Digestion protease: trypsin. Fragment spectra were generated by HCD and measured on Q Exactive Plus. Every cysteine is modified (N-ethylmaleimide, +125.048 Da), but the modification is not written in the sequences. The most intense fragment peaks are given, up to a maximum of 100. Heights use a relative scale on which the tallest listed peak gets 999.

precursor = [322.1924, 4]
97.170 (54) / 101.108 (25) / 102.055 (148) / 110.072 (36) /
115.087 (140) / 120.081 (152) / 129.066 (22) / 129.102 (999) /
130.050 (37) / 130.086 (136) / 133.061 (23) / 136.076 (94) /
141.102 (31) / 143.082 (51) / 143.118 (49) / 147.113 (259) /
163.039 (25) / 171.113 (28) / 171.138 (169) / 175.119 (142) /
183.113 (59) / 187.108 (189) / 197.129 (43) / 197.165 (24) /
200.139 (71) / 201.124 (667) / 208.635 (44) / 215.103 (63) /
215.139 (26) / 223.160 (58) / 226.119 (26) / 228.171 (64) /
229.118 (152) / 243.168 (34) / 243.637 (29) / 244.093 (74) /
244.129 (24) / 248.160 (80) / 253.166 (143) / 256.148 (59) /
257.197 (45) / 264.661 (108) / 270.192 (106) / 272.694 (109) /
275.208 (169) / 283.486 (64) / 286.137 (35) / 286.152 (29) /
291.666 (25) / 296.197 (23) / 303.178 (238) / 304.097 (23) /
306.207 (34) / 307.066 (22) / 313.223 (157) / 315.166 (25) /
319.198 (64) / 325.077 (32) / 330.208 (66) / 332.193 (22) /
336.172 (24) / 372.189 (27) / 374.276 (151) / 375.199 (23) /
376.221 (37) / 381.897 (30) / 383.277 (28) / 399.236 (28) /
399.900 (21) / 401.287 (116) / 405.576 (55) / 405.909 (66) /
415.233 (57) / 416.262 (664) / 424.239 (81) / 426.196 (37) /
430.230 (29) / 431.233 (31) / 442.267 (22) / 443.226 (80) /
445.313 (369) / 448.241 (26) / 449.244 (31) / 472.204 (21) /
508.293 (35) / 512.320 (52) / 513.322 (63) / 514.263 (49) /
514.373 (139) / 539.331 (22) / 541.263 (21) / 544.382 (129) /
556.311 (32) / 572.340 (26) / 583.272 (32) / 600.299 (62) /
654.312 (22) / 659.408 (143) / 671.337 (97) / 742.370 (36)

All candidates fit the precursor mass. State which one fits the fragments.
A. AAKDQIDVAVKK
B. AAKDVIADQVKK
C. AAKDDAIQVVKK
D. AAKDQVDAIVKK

(A)
Matched b and y ions stand at 16 for A, 8 for B, 8 for C and 9 for D.

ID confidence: secure, 99%
What each peak is:
  101.108 K immonium
  115.087 a2
  129.102 y1-H2O
  130.086 y1-NH3
  143.082 b2
  147.113 y1
  223.160 y4++
  253.166 b3-H2O
  257.197 y2-H2O
  272.694 y5++
  275.208 y2
  286.137 DVA internal
  315.166 AKD internal
  330.208 y6++
  372.189 KDQ internal
  374.276 y3
  381.897 y10+++
  405.576 y11+++
  405.909 y11+++ 13C
  442.267 y8-NH3++
  443.226 AKDQ internal
  445.313 y4
  472.204 DQID internal
  508.293 y9++
  514.263 b5
  544.382 y5
  572.340 y10++
  659.408 y6
  742.370 b7